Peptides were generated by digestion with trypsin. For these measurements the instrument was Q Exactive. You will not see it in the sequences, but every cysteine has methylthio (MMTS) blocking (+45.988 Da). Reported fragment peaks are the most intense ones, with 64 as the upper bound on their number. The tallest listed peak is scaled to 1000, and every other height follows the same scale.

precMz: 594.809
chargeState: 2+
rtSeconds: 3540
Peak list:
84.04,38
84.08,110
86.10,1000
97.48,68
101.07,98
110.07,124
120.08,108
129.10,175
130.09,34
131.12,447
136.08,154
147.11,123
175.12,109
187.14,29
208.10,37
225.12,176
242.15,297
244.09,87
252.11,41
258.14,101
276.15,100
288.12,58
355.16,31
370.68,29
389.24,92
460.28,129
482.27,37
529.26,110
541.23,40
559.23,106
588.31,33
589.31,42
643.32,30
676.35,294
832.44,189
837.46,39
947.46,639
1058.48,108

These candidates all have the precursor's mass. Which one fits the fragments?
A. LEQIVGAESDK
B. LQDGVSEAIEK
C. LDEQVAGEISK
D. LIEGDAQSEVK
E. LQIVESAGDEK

B, i.e. LQDGVSEAIEK. Matched b and y ions per candidate: 1 for A, 9 for B, 1 for C, 1 for D and 4 for E.

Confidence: secure
Peak identities:
* 84.04 = imm. E-H2O
* 84.08 = imm. K-NH3
* 86.10 = imm. L/I
* 101.07 = imm. Q
* 129.10 = y1-H2O
* 130.09 = y1-NH3
* 147.11 = y1
* 225.12 = b2-NH3
* 242.15 = b2
* 244.09 = int. QD
* 258.14 = y2-H2O
* 276.15 = y2
* 288.12 = int. SEA
* 389.24 = y3
* 460.28 = y4
* 529.26 = y10-H2O^2
* 589.31 = y5
* 676.35 = y6
* 832.44 = y8
* 947.46 = y9